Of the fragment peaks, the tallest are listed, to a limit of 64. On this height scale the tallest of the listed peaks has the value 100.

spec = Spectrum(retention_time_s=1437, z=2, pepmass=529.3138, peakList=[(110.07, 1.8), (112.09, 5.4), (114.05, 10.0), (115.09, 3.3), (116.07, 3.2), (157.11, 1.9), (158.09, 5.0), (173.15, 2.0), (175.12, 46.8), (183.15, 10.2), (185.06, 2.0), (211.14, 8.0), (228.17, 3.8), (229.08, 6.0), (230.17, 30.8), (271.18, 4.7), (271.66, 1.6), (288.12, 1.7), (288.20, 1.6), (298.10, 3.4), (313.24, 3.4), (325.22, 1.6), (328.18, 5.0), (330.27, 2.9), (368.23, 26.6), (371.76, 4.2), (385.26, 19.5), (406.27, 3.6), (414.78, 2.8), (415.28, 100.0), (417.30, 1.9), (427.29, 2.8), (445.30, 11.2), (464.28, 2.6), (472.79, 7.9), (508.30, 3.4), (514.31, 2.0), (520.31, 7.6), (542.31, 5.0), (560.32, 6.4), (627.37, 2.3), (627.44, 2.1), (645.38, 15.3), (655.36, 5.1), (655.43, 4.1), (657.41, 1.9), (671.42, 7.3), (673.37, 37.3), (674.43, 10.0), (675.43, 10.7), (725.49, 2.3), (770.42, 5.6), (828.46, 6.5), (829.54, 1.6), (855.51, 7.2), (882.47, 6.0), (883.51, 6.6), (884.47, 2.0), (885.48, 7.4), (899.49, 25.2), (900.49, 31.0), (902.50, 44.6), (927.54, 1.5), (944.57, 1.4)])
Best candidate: [Acetyl]-ADSK[TMT6plex]PLR (very strong)
Elemental formula: C43[13C]4H81N12[15N]O14 | Theoretical neutral mass: 1056.6130 Da | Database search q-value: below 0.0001 | From protein: Cysteine sulfinic acid decarboxylase (Csad, Q9DBE0) | Protein positions: 2-8 | Observed mass: 1056.613 Da | Order taken from the database: none
Fragment ions: y5 2+ at 415.28; y1 at 175.12; b4 at 673.37; whole tag at 230.17; y3-NH3 at 368.23; y3 at 385.26; a4 at 645.38; int SK[TMT6plex] at 445.30; int PL-CO at 183.15; b1 at 114.05; int PL at 211.14; y6 2+ at 472.79; parent-H2O 2+ at 520.31; a6 at 855.51; b6 at 883.51; int DSK[TMT6plex] at 560.32; b2 at 229.08; b5 at 770.42; R-NH3 immonium at 112.09; b4-H2O at 655.36; b4-H2O 2+ at 328.18; y1-NH3 at 158.09; int DSK[TMT6plex]-H2O at 542.31; y2-NH3 at 271.18; y4 2+ at 371.76; int SK[TMT6plex]PL at 655.43; y5-H2O 2+ at 406.27; b3-H2O at 298.10; int SK[TMT6plex]-H2O at 427.29; y6-NH3 2+ at 464.28; y4-NH3 at 725.49; int SK[TMT6plex]-CO at 417.30; y1-H2O at 157.11; a3 at 288.12; y2 at 288.20; y5 at 829.54; y6-NH3 at 927.54; y6 at 944.57

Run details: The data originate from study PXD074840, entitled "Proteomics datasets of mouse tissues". organism=Mus musculus. Sample conditions: strain: C57BL/6N; sex: male and female mixed in TMT set. Proteolysis: trypsin. Tandem mass spectra were obtained on Orbitrap Exploris 240 by means of HCD fragmentation.